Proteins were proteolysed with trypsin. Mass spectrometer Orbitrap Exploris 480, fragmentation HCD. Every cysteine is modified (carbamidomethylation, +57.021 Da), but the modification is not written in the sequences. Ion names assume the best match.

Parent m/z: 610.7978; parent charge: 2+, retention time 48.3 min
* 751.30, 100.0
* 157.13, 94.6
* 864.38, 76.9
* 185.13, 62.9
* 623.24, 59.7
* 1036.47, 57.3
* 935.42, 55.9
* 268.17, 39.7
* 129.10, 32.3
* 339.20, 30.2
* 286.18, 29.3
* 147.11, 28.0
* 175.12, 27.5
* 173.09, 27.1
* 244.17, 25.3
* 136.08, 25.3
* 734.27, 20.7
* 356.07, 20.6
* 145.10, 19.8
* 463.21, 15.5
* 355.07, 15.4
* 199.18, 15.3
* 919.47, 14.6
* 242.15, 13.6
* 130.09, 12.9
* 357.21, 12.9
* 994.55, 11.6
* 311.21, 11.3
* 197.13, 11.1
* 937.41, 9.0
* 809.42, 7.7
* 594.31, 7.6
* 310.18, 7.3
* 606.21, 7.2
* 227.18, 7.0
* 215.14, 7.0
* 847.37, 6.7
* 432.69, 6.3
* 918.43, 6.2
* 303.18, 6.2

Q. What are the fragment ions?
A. y1 at 175.12 | y2 at 303.18 | y3 at 463.21 | y4 at 623.24 | y5 at 751.30 | y6 at 864.38 | y6^2 at 432.69 | y7 at 935.42 | y8 at 1036.47 | b2 at 185.13 | b3 at 286.18 | b4 at 357.21 | b8 at 918.43 | y4-NH3 at 606.21 | y5-NH3 at 734.27 | y6-NH3 at 847.37 | b3-H2O at 268.17 | b4-H2O at 339.20 | a2 at 157.13 | internal TA-CO at 145.10 | internal TA at 173.09 | internal LT-H2O at 197.13 | internal LT at 215.14 | internal LQ at 242.15

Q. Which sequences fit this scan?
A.
1. ALTALQCCQR: very high, 99%

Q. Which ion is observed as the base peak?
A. It is y5 at m/z 751.30: the last 5 residues (QCCQR), charge 1+.

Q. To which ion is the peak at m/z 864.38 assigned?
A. The peak at m/z 864.38 comes from y6, that is, the last 6 residues (LQCCQR), charge 1+.

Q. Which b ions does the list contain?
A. b2, b3, b4 and b8.

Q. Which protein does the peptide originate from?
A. Replication factor C4 (733023, Q1HPL1), residues 234 to 243.